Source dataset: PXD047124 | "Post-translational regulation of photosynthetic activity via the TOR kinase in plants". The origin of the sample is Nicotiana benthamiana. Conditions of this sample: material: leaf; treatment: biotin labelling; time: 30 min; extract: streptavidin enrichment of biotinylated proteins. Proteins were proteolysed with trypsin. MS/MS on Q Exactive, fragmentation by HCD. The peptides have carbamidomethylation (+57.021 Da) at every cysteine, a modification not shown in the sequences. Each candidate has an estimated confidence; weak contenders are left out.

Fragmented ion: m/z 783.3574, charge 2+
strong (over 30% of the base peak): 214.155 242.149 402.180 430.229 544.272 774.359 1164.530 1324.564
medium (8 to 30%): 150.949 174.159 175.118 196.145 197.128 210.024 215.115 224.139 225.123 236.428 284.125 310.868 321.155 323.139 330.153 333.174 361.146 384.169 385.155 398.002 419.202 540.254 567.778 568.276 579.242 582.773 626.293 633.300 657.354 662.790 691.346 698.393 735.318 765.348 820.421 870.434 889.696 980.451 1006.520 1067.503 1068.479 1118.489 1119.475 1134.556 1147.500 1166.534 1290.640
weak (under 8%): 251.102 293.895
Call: QLCPSCYLNPGEK (confidence 0.99)
Modified residues: only the fixed ones
Molecular formula: C66H104N18O22S2
Monoisotopic mass: 1564.7014 Da
Error: -0.7 ppm
Neutral mass: 1564.700 Da
Order taken from the database: Q1-L2, P4-S5, G11-K13
Peak identities: 214.16: a2 | 224.14: b2-H2O | 225.12: b2-NH3 | 242.15: b2 | 284.13: internal PGE | 333.17: y3 | 384.17: b3-H2O | 385.16: b3-NH3 | 402.18: b3 | 430.23: y4 | 544.27: y5 | 582.77: y10++ | 657.35: y6 | 662.79: y11++ | 735.32: internal PSCYLN | 774.36: prec-H2O++ | 820.42: y7 | 980.45: y8 | 1118.49: b9-H2O | 1119.48: b9-NH3 | 1147.50: y10-NH3 | 1164.53: y10 | 1324.56: y11